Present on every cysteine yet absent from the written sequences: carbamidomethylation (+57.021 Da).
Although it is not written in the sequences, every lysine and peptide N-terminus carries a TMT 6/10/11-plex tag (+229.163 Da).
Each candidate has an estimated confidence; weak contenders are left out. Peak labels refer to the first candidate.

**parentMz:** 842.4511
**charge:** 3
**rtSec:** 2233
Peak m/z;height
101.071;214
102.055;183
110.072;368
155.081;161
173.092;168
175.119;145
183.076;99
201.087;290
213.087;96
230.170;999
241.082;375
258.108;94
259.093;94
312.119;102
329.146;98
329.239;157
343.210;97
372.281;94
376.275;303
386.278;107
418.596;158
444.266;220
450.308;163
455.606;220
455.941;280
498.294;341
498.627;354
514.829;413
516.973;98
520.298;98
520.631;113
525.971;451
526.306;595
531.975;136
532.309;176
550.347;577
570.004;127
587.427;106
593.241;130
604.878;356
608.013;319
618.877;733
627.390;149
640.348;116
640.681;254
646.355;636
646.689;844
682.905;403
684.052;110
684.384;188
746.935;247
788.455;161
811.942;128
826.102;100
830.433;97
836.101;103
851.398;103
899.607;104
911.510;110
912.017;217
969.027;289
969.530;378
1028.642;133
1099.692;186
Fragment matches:
587.427: b1 +K
386.278: b3^2 +AL
899.607: b4 +Q
450.308: b4^2
1028.642: b5 +E
514.829: b5^2
1099.692: b6 +A
550.347: b6^2
618.877: b7^2 +H
682.905: b8^2 +Q
746.935: b9^2 +Q
911.510: b12^2 +TLD
969.027: b13^2 +D
259.093: y2-H2O
788.455: b10-H2O^2
329.146: int QEA
101.071: imm. Q
102.055: imm. E
110.072: imm. H
230.170: cleaved tag
912.017: b12^2 iso1
969.530: b13^2 iso1
Ranking:
1. KALQEAHQQTLDDLQAEE	90%
Modified residues: only the fixed ones | Calculated mass: 2524.3175 Da | Error: +5.5 ppm | Share of listed intensity explained: 41% | Backbone bonds with an ion: 10 of 17 | Measured neutral mass: 2524.331 Da | Specificity: one end was not made by the enzyme

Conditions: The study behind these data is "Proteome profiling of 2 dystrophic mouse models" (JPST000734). Taxon: Mus musculus. Sample conditions: strain: C57BL/6 background; material: tibialis anterior muscle; health: mixed: healthy and Duchenne muscular dystrophy models; multiplexed genotypes: wild type, mdx, mdx52 (3 mice each); fraction: IEF fraction 53. Proteins were subjected to digestion with trypsin. Note that the data were acquired on Q Exactive with HCD fragmentation.